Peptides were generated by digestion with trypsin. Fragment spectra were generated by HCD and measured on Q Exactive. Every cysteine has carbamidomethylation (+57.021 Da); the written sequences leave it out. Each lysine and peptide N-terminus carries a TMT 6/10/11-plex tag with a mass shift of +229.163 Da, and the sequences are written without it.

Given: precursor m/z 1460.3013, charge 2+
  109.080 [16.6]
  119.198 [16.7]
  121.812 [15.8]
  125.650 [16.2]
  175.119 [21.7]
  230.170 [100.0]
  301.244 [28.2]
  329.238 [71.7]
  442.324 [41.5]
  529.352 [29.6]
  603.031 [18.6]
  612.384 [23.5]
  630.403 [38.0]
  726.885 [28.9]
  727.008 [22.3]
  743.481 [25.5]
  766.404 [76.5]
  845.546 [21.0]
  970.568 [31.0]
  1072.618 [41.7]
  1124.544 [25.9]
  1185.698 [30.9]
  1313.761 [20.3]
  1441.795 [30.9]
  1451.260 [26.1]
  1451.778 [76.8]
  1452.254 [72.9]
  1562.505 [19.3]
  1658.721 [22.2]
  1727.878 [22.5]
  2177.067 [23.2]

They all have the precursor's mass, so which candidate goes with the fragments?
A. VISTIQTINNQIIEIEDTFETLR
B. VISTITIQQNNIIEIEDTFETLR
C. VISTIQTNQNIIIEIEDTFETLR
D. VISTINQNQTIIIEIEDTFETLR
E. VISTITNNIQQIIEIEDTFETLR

E; VISTITNNIQQIIEIEDTFETLR.

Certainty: very strong
Fragment matches:
* 230.170 = intact tag
* 1451.778 = prec-NH3^2
* 766.404 = y6
* 329.238 = b1
* 1072.618 = b8
* 442.324 = b2
* 630.403 = b4
* 1441.795 = b11
* 1185.698 = b9
* 529.352 = b3
* 301.244 = a1
* 743.481 = b5
* 612.384 = b4-H2O
* 2177.067 = y18
* 175.119 = y1
* 1313.761 = b10